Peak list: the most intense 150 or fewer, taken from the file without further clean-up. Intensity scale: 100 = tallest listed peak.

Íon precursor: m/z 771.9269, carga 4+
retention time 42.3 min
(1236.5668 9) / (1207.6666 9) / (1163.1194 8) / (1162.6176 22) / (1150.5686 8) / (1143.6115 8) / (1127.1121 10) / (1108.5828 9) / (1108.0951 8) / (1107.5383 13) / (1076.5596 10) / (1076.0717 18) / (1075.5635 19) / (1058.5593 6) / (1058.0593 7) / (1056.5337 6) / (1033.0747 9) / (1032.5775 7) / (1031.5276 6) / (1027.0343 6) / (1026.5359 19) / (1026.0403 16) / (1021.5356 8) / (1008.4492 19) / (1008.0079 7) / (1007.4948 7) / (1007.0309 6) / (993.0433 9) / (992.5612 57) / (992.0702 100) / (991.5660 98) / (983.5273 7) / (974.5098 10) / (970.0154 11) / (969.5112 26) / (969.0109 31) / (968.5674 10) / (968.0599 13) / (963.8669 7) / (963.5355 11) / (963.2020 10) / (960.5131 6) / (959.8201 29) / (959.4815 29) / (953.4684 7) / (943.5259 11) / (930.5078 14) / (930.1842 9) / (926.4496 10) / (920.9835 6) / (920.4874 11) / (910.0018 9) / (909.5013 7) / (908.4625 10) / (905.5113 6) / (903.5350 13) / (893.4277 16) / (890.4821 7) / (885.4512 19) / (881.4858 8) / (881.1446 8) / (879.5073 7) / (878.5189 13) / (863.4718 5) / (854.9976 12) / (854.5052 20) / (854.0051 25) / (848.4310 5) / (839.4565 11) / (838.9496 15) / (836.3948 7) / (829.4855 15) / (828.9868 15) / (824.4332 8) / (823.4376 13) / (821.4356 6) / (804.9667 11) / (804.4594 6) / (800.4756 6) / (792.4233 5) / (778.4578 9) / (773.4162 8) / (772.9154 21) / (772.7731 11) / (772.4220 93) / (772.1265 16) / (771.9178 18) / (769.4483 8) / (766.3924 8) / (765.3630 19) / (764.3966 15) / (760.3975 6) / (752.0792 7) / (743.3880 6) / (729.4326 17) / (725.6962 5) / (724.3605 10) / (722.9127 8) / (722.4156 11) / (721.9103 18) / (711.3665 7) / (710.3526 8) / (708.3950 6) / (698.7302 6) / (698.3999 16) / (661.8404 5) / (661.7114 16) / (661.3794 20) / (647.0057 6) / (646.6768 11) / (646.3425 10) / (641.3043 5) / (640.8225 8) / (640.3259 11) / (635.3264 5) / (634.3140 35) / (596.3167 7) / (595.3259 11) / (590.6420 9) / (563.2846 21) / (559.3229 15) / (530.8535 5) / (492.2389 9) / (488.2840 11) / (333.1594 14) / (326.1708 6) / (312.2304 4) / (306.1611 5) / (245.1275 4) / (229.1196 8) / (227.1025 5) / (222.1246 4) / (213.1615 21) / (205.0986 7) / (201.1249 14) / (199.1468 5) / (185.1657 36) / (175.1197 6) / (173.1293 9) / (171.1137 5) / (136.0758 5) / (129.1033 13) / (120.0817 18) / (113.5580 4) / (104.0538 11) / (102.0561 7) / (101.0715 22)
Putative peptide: LIHTSGDPSLEEVVALRPEAVAAGLAALER
Chance of being right: 90%
Modifications: none | Chemical formula: C135H226N38O44 | Mass error: +5.5 ppm | Bond coverage: 14 of 29 | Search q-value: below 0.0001 | Taxon: Acididesulfobacillus acetoxydans | Residues whose order the peaks leave open: L1-D7, P8-S9, A15-R17, P18-A20, V21-A22, G24-L25, A27-E29
Fragment matches:
- imm E, 102.0561
- y1, 175.1197
- y4, 488.2840
- y5, 559.3229
- b12^2+, 640.3259
- b12^2+ 13C, 640.8225
- b7, 724.3605
- y7, 729.4326
- y8, 800.4756
- y16^2+, 804.4594
- y17^2+, 854.0051
- y17^2+ 13C, 854.5052
- y18^2+, 903.5350
- b9, 908.4625
- b17^2+, 909.5013
- b17^2+ 13C, 910.0018
- y19^2+, 968.0599
- y19^2+ 13C, 968.5674
- b10, 1021.5356
- y20^2+, 1032.5775
- y20^2+ 13C, 1033.0747
- b20^2+, 1058.0593
- b20^2+ 13C, 1058.5593
- b11, 1150.5686
Probably mixed in: IVVAYDKTGKPITTHDLEVDGAMAAWMR [z=4] - b2 213.1615, y2 306.1611, b3 312.2304, y3 492.2389, y5 634.3140, y7 836.3948, y9 1008.4492

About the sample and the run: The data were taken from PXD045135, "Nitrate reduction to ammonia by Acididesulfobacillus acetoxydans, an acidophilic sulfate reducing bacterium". Organism of origin: Acididesulfobacillus acetoxydans. Experimental condition: strain: DSM 29876; material: cells; medium: anoxic basal medium with glycerol and yeast extract; time: mid-exponential phase; treatment: nitrate as electron acceptor (20 mM nitrate). Protein digestion was performed with trypsin. Spectra were acquired by HCD fragmentation; the instrument was Orbitrap Exploris 480.